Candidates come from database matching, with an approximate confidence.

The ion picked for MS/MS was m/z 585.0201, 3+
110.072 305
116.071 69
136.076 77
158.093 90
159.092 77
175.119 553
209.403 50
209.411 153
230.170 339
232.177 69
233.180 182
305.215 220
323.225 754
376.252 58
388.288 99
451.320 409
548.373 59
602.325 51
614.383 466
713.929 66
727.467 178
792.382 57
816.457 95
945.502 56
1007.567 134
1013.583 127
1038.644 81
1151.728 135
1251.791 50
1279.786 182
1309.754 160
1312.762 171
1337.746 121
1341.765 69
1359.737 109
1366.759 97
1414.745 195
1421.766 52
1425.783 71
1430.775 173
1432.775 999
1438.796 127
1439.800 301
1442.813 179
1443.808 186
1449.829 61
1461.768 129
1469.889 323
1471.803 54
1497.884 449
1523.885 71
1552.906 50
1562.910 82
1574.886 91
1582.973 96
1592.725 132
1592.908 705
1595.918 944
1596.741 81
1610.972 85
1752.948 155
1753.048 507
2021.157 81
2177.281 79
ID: (+304.21)-AK(+304.21)ETLQVAER, 90%
Chemical formula: C64[13C]14H135N17[15N]4O23
Calculated monoisotopic mass: 1752.0391 Da
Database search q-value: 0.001
Protein: Mitochondrial proton/calcium exchanger protein-like (LOC103055850, A0A9F5MYE3)
Location: 480-489
Precursor neutral mass: 1752.038 Da
Explained peaks: 158.09 y1-NH3; 175.12 y1; 305.22 tag ion; 376.25 b1; 602.33 y5; 816.46 y7; 945.50 y8; 1038.64 b4; 1151.73 b5; 1251.79 a6; 1279.79 b6; 1753.05 prec

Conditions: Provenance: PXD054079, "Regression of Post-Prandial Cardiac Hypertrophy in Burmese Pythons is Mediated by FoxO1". Origin (species): Python bivittatus. The study asks how post-prandial cardiac hypertrophy in Burmese pythons regresses during fasting after a meal. Python ventricular tissue from several feeding timepoints (2 pythons per timepoint, 2 preparations per ventricle) was profiled by TMT-based proteomics alongside transcriptomics, and FoxO1 function was tested in cultured cardiomyocytes treated with post-fed python plasma. Recorded for this sample: material: heart ventricle tissue; mixed: pooled feeding timepoints (TMT multiplex). Protease: trypsin. Acquisition was done on Q Exactive HF-X. Peaks come from MaxQuant's processed lists, in which most multiply charged fragments are given as 1+.